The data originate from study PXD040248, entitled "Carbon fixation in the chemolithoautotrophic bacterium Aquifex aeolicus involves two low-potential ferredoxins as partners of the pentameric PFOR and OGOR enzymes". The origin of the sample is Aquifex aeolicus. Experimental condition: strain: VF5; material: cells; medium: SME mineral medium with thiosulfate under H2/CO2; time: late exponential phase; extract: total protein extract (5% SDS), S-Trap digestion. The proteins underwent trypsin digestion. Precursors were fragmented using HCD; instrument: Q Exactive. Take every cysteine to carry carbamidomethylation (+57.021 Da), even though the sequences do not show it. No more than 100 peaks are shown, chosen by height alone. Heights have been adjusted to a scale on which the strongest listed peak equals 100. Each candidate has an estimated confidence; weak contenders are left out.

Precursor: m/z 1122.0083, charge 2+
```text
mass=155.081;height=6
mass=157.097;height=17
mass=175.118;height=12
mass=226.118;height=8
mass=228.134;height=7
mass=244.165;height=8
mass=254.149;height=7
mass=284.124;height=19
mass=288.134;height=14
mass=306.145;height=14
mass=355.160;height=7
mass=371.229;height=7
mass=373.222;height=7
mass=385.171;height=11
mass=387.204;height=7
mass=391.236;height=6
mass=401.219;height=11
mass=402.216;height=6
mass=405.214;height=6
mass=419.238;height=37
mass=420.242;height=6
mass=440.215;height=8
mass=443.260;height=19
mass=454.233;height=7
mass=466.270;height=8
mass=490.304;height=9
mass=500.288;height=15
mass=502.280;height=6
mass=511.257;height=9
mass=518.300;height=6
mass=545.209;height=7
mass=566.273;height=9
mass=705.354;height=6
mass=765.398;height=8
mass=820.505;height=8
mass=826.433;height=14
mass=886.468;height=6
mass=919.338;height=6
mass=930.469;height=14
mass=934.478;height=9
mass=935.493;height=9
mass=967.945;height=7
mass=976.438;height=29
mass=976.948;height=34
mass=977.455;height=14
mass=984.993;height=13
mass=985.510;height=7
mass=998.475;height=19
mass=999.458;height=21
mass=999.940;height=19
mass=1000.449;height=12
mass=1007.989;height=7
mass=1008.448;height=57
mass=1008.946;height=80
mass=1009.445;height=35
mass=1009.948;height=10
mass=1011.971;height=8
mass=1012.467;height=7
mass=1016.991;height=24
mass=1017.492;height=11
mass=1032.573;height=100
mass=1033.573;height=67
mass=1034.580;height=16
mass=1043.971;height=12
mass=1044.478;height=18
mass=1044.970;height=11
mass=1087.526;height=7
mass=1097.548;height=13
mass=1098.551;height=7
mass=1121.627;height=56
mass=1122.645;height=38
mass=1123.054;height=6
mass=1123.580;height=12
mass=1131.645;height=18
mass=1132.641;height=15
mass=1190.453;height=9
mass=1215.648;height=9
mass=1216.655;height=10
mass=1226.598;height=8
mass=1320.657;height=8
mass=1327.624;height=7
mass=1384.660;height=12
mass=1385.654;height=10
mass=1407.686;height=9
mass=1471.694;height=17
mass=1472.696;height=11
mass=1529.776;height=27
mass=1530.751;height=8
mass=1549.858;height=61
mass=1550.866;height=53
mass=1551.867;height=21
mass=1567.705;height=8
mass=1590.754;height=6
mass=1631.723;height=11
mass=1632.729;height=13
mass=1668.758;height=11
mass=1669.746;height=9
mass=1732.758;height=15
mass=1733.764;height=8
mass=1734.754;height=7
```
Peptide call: GVAPGETCSGTEVGDFIM[Oxidation]PFR
Confidence in the match: 0.99
Theoretical neutral mass: 2242.0035 Da | Bond coverage: 14 of 20 | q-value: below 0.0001 | Source protein: Uncharacterized lipoprotein aq_1262 (aq_1262, O67301) | Location: 238-258 | Organism: Aquifex aeolicus | Residues whose order the peaks leave open: G1-V2, P4-E6, G14-D15, F16-I17, P19-F20
Interpreted peaks:
157.097,b2
175.118,y1
226.118,int. APG
228.134,b3
284.124,int. PGE
355.160,int. APGE
385.171,int. PGET
402.216,y3-NH3
419.238,y3
420.242,y3+i
502.280,y4-CH4SO
511.257,b6
566.273,y4
826.433,y6
934.478,y8-CH4SO
998.475,y8
999.458,y18-H2O^2
999.940,y18-NH3^2
1000.449,y18-NH3^2+i
1008.448,y18^2
1008.946,y18^2+i
1009.445,y18^2+2i
1009.948,y18^2+3i
1011.971,y19-CH4SO^2
1012.467,y19-CH4SO^2+i
1043.971,y19^2
1044.478,y19^2+i
1044.970,y19^2+2i
1097.548,y9
1098.551,y9+i
1226.598,y10
1320.657,y12-CH4SO
1327.624,y11
1384.660,y12
1385.654,y12+i
1407.686,y13-CH4SO
1471.694,y13
1472.696,y13+i
1631.723,y14
1632.729,y14+i
1732.758,y15
1733.764,y15+i
1734.754,y15+2i